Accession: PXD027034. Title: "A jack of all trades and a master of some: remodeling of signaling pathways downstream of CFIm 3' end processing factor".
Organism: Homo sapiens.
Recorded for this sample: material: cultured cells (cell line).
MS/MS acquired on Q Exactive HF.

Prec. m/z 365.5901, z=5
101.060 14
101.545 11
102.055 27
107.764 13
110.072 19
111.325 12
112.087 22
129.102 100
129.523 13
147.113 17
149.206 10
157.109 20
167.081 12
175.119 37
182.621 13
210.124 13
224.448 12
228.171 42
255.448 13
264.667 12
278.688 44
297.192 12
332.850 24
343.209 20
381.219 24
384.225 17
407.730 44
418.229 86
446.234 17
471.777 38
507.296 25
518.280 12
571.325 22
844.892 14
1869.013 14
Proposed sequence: no confident match
Neutral mass: 1822.914 Da